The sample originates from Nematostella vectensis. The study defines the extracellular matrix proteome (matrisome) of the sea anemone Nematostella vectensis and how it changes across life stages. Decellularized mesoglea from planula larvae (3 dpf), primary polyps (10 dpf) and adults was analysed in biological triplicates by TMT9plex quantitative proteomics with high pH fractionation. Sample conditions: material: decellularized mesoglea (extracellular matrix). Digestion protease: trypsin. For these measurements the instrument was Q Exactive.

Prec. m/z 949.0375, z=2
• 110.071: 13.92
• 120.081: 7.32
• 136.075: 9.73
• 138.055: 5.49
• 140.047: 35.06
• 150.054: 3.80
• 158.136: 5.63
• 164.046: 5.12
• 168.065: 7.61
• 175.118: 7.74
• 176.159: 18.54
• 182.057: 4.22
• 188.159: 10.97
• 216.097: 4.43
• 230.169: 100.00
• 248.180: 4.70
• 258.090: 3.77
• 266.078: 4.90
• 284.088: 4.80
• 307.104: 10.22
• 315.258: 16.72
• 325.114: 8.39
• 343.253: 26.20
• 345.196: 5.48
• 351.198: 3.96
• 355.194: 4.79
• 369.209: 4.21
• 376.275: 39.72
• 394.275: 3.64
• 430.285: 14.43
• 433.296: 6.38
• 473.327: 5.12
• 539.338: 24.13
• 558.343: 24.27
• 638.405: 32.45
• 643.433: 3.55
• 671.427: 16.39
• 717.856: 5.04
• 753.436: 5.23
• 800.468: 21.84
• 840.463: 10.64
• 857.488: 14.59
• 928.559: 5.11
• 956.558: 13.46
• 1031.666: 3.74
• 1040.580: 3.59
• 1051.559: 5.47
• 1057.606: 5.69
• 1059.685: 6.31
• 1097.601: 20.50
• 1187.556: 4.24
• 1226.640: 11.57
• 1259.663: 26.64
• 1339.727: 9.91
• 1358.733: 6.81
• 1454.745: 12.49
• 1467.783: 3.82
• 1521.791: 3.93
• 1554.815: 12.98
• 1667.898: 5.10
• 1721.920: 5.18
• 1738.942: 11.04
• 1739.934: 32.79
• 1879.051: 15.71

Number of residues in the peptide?
13 residues long.

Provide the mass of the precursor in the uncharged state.
Computed: 1896.060 Da. Method: (m/z − 1.00728) × 2.

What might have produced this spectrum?
[+229.1629]-LSQLEGVTSDVYK[+229.1629]
Est. probability: 0.99
Other possibilities: none

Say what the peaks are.
- y1, 376.275
- y2, 539.338
- y3, 638.405
- y4, 753.436
- y5, 840.463
- y7, 1040.580
- y8, 1097.601
- y9, 1226.640
- y10, 1339.727
- y11, 1467.783
- y12, 1554.815
- b1, 343.253
- b2, 430.285
- b3, 558.343
- b4, 671.427
- b5, 800.468
- b6, 857.488
- b7, 956.558
- b8, 1057.606
- b10, 1259.663
- b11, 1358.733
- b12, 1521.791
- a1, 315.258
- a4, 643.433
- a7, 928.559
- internal SQ, 216.097
- Y immonium, 136.075
- tag ion, 230.169

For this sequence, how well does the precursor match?
Theoretical m/z = 949.0378, thus error = -0.3 ppm.

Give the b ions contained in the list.
b1, b2, b3, b4, b5, b6, b7, b8, b10, b11 and b12.

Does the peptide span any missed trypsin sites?
There are none.

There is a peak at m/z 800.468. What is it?
The peak at m/z 800.468 is b5: the first 5 residues (LSQLE), charge 1+.